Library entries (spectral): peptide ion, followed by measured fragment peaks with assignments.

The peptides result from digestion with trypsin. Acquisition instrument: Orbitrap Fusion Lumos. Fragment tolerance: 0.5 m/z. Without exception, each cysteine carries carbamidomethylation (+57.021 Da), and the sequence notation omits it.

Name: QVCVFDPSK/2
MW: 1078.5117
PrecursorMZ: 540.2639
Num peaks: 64
110.10 10
120.08 20 immonium F
129.01 20 y1-H2O
130.09 11
131.07 8
133.11 21
147.19 22 y1
157.13 7
159.08 7
171.10 8
173.09 30
175.11 11
182.15 15
183.14 26
185.10 16
200.14 29 a2
201.19 17
210.15 12 b2-H2O
212.14 9
215.13 9
216.11 11 y2-H2O
222.12 14
223.13 10
228.20 14 b2
232.09 17
234.12 7 y2
240.24 8
243.10 7
260.12 13
274.13 8
298.11 10
309.10 14
313.28 13
314.13 11
327.20 15
331.17 100 y3
356.25 14
365.03 14
371.13 28 b3-NH3
384.74 9
408.30 12
422.21 9
427.27 17
441.36 7
446.23 14 y4
455.23 8
469.15 12 b4-H2O
504.25 9
512.20 10
522.30 19
523.13 9
531.22 13 prec-H2O 2+
571.35 8
593.35 24 y5
674.58 11
692.27 19 y6
701.47 11
731.29 20 b6-H2O
764.31 7
788.36 9
834.23 13
835.19 9
852.26 24 y7
879.38 19
How sure: 99%